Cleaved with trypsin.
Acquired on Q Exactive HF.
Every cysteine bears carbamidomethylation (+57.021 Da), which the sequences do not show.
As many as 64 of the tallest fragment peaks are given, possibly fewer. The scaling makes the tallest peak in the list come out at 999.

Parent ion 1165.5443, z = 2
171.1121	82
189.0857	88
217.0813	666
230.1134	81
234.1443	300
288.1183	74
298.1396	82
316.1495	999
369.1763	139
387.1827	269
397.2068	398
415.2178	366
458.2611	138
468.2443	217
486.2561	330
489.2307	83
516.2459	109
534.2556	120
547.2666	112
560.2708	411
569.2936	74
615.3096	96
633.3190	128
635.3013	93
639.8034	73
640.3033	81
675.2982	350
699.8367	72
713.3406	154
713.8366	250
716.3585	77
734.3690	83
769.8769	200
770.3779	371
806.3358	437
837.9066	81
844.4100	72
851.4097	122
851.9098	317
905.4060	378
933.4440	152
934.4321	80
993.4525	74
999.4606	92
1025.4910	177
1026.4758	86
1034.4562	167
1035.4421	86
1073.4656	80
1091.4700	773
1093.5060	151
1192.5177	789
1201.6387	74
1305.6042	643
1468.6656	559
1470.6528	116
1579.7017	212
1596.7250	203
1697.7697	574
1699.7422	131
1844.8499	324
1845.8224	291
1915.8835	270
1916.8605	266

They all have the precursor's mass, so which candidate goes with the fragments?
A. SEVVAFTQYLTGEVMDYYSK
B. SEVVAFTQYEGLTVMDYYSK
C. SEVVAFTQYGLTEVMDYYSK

Answer A: SEVVAFTQYLTGEVMDYYSK. Matched b and y ions by option: 22 for A, 19 for B and 20 for C.

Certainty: 0.99
Annotated peaks:
234.14,y2
397.21,y3
560.27,y4
675.30,y5
806.34,y6
905.41,y7
1034.46,y8
1091.47,y9
1192.52,y10
1305.60,y11
1468.67,y12
1596.73,y13
1697.77,y14
1844.85,y15
1915.88,y16
217.08,b2
316.15,b3
415.22,b4
486.26,b5
633.32,b6
734.37,b7
1025.49,b9
1073.47,y9-H2O
1579.70,y13-NH3
999.46,y17-NH3++
298.14,b3-H2O
468.24,b5-H2O
615.31,b6-H2O
716.36,b7-H2O
1916.86,b17-NH3
189.09,a2
458.26,a5
171.11,VA internal
230.11,TQ internal
288.12,TGE internal